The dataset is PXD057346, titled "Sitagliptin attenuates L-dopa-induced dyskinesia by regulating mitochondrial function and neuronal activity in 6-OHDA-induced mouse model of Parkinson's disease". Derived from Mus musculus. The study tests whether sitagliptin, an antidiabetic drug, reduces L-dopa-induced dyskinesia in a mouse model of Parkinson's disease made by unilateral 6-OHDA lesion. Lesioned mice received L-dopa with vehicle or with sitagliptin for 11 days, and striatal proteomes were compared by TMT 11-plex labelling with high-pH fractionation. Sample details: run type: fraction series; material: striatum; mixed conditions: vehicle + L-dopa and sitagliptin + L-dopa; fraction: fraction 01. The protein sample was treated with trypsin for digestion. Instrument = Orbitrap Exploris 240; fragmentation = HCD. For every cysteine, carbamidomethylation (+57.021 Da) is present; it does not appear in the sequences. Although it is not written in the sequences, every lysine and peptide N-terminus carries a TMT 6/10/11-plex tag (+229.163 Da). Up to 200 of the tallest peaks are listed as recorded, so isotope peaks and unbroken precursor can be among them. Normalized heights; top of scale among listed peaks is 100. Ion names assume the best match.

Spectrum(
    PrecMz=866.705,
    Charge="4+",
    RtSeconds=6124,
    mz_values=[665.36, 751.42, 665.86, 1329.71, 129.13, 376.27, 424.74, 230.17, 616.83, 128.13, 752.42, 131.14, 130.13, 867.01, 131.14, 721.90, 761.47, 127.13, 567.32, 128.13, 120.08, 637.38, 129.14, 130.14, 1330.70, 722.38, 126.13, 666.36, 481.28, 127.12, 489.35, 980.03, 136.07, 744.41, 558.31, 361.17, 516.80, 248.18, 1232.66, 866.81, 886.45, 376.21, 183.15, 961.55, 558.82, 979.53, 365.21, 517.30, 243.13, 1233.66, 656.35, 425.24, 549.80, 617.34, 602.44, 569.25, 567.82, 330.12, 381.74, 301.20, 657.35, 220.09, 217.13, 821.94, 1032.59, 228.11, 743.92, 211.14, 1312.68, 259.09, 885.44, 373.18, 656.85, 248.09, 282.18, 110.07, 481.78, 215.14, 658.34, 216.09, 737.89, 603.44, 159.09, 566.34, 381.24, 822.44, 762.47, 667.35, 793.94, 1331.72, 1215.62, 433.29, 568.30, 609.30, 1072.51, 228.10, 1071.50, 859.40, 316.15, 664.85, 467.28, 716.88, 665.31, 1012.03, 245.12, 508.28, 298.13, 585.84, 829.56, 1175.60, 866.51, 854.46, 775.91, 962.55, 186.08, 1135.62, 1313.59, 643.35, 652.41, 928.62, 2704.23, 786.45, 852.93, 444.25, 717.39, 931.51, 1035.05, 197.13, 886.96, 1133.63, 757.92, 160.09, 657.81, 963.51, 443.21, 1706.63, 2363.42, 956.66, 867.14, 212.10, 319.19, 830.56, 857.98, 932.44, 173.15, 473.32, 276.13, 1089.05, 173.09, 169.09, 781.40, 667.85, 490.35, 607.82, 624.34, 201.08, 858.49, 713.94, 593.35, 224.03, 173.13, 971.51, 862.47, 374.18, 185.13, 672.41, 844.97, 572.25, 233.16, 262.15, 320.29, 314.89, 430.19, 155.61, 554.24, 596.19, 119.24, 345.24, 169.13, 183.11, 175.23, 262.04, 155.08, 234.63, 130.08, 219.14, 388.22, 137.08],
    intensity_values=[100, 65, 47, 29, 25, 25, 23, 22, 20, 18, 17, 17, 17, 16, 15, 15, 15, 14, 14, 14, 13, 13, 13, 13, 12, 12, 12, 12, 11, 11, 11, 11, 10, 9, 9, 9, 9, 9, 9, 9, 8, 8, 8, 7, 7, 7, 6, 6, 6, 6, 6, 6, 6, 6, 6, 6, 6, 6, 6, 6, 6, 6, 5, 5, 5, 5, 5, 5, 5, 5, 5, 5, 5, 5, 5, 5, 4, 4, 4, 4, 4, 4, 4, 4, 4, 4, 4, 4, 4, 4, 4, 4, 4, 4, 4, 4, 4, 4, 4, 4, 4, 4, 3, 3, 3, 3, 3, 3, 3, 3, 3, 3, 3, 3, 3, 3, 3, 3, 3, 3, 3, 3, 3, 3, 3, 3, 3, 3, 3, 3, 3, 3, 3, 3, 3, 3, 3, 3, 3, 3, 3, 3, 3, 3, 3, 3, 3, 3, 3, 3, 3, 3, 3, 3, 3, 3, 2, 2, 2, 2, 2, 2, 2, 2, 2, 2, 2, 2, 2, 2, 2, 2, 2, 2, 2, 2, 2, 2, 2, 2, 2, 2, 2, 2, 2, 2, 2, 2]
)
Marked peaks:
126.13	reporter ion
127.12	reporter ion
127.13	reporter ion
128.13	reporter ion
128.13	reporter ion
129.13	reporter ion
129.14	reporter ion
130.13	reporter ion
130.14	reporter ion
131.14	reporter ion
131.14	reporter ion
155.08	AT-H2O internal
169.09	PA internal
173.09	AT internal
183.15	PL-CO internal
185.13	LA internal
186.08	AN internal
201.08	EA internal
211.14	PL internal
212.10	NP internal
215.14	EL-CO internal
230.17	cleaved tag
243.13	EL internal
259.09	EE internal
282.18	PLA internal
298.13	SVE-H2O internal
301.20	b1
316.15	SVE internal
330.12	EEA internal
376.27	y1
381.24	y5++
443.21	LEEA internal
566.34	b4
568.30	y9++
569.25	PPTSAD internal
607.82	y10-H2O++
616.83	y10++
617.34	y10++ 13C
637.38	b5
656.35	y11-H2O++
656.85	y11-H2O++ 13C
657.35	y11-H2O++ 13C2
665.36	y11++
665.86	y11++ 13C
666.36	y11++ 13C2
721.90	y12++
751.42	b6
752.42	b6 13C
761.47	y5
762.47	y5 13C
821.94	y14++
822.44	y14++ 13C
886.45	y15++
886.96	y15++ 13C
961.55	b8
962.55	b8 13C
1032.59	b9
1133.63	b10
1215.62	y10-NH3
1232.66	y10
1233.66	y10 13C
1312.68	y11-NH3
1329.71	y11
1330.70	y11 13C
Matches:
- APPAANPLATMSVELEEALPPTSADGTARK (fairly confident)
Mods: only the fixed ones
Chemical formula: C145[13C]8H253N37[15N]2O49S
Intensity explained: 58%